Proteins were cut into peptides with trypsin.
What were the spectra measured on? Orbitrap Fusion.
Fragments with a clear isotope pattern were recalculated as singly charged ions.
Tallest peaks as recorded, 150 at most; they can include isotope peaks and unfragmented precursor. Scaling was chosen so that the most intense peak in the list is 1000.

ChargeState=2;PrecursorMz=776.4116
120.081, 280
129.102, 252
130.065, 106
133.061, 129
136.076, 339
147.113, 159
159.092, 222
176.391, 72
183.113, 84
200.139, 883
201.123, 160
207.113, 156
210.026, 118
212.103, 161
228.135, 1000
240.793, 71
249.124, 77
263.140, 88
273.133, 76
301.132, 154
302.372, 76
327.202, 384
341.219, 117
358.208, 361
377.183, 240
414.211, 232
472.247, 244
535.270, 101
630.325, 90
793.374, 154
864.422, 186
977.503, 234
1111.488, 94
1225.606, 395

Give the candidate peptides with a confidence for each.
NLVTFLAYSANPNK, probability 0.99

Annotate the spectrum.
120.081 F immonium, 129.102 y1-H2O, 136.076 Y immonium, 147.113 y1, 183.113 int. VT-H2O, 200.139 a2, 201.123 int. VT, 212.103 int. NP, 228.135 b2, 249.124 int. TF, 327.202 b3, 358.208 y3, 472.247 y4, 630.325 y6, 793.374 y7, 864.422 y8, 977.503 y9, 1225.606 y11